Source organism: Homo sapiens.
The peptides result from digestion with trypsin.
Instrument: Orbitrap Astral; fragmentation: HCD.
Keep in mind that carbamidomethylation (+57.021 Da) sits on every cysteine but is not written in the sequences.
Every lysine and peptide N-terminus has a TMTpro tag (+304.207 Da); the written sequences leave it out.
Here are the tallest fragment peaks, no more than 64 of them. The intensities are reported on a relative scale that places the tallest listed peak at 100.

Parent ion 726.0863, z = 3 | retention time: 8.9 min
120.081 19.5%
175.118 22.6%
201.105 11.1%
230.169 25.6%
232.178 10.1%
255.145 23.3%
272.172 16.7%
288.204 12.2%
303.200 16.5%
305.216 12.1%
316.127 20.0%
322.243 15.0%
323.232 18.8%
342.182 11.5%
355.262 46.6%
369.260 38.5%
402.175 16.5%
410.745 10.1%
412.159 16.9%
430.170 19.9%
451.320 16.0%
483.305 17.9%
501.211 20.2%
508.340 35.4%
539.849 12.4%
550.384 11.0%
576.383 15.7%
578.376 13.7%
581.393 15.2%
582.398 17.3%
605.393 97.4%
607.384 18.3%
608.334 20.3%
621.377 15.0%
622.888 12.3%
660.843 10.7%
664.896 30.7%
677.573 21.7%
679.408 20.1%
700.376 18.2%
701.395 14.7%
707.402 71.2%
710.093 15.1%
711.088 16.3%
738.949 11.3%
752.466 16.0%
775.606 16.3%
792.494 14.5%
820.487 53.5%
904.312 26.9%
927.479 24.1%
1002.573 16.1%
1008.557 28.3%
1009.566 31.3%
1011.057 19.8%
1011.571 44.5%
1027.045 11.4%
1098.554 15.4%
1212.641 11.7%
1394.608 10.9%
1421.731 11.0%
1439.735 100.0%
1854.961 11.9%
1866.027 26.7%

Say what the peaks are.
  1439.735 y12
  369.260 b1++
  664.896 b6++
  255.145 y2-NH3
  175.118 y1
  120.081 imm(F)
  483.305 b3++
  272.172 y2
  1098.554 y9
  621.377 b5++
  701.395 y6
  539.849 b4++
  305.216 cleaved tag
  342.182 PML internal
  1421.731 y12-H2O

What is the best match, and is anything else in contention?
KPMLYSFQTSLPR (confidence 0.99)